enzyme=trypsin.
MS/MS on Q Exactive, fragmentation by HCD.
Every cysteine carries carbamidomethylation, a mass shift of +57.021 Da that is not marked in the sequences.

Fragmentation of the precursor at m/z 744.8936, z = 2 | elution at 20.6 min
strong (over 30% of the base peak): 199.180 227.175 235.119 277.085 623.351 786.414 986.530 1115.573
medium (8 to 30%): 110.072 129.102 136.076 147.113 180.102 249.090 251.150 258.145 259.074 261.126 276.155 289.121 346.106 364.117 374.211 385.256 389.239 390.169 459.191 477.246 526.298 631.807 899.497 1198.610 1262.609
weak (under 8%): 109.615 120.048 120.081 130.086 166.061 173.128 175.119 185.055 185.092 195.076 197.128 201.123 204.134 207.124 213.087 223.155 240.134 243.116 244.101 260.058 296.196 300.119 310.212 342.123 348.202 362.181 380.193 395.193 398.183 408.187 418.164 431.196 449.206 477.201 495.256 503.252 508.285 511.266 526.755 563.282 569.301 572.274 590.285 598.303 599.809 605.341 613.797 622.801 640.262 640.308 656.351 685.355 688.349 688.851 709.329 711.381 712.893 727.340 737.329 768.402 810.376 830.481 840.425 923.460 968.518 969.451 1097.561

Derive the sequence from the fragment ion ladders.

The precursor, m/z 744.8936 with charge state 2+, has neutral mass 1487.773 Da.

y series from the C-terminal end, starting value H2O + H+ (19.018):
y1 147.113: +128.095 = K
y2 276.155: +129.042 = E
y3 389.239: +113.084 = L/I
y4 526.298: +137.059 = H
y5 623.351: +97.053 = P
y6 786.414: +163.063 = Y
y7 899.497: +113.083 = L/I
y8 986.530: +87.033 = S
y9 1115.573: +129.043 = E
y10 1262.609: +147.036 = M(+15.99)
What is left from the last y ion to MH+: 226.17 = possibly L/I + L/I

b series, N-terminal end first, starting from the mass of a proton (1.007):
b2 227.175: +226.168 = possibly L/I + L/I
b3 374.211: +147.036 = M(+15.99)
b4 503.252: +129.041 = E
b5 590.285: +87.033 = S

What the steps support is <gap 226.168>M(ox)ESLYPHLEK; they leave the rest open. I and L are not distinguished.

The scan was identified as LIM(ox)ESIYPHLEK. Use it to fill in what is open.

Gap 226.168 -> LI (226.168)
Peptide mass: 1487.769 Da (calculated).

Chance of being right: 99%
Fragment assignments: 110.072 Imm-H; 129.102 y(1)-H2O; 130.086 y(1)-NH3; 136.076 Imm-Y; 147.113 y(1); 173.128 internal-SI-CO; 199.180 a(2); 201.123 internal-SI; 207.124 internal-PH-CO; 223.155 internal-HL-CO; 227.175 b(2); 235.119 internal-PH; 249.090 internal-M(ox)E-CO; 251.150 internal-HL; 258.145 y(2)-H2O; 259.074 internal-M(ox)E-H2O; 261.126 internal-IM(ox); 276.155 y(2); 277.085 internal-M(ox)E; 310.212 b(3)-CH4SO; 346.106 internal-M(ox)ES-H2O; 348.202 internal-PHL; 362.181 internal-HLE-H2O; 364.117 internal-M(ox)ES; 374.211 b(3); 380.193 internal-HLE; 389.239 y(3); 390.169 internal-IM(ox)E; 398.183 internal-YPH; 477.201 internal-IM(ox)ES; 477.246 internal-PHLE; 503.252 b(4); 508.285 y(4)-H2O; 511.266 internal-IYPH; 526.298 y(4); 572.274 b(5)-H2O; 590.285 b(5); 599.809 y(10)-CH4SO++; 605.341 y(5)-H2O; 622.801 y(10)-H2O++; 623.351 y(5); 631.807 y(10)++; 656.351 y(11)-CH4SO++; 685.355 b(6)-H2O; 688.349 y(11)++; 688.851 y(11)++ isotope; 712.893 parent-CH4SO++; 768.402 y(6)-H2O; 786.414 y(6); 899.497 y(7); 968.518 y(8)-H2O; 986.530 y(8); 1097.561 y(9)-H2O; 1115.573 y(9); 1198.610 y(10)-CH4SO; 1262.609 y(10)